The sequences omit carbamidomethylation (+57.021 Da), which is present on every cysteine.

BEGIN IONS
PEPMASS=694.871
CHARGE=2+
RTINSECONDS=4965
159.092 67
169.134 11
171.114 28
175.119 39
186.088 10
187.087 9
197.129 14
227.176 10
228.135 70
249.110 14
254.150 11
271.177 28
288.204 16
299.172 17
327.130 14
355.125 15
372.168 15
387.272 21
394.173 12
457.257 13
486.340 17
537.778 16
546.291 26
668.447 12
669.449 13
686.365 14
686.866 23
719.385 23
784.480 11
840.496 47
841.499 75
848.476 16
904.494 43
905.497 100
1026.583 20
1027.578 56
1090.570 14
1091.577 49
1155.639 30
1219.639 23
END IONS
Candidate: GIGAWGDM(+15.99)VVVLR (confidence 0.99)
Modified residues: oxidation on M8; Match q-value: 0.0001; Species: Chlamydomonas reinhardtii; Measured neutral mass: 1387.727 Da; Order taken from the database: G1-I2, G6-V9
Annotation:
228.135 → b3
159.092 → imm(W)
840.496 → y8-CH4SO
904.494 → y8
175.119 → y1
171.114 → b2
271.177 → y2-NH3
387.272 → y3
486.340 → y4
299.172 → b4
288.204 → y2
372.168 → GAWG internal
1090.570 → y9
686.365 → parent-NH3^2
668.447 → y6-CH4SO

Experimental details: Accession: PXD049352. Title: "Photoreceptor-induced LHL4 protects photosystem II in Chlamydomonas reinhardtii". Sample source (organism): Chlamydomonas reinhardtii. The enzyme used for digestion was trypsin. These spectra were measured on Orbitrap Exploris 480.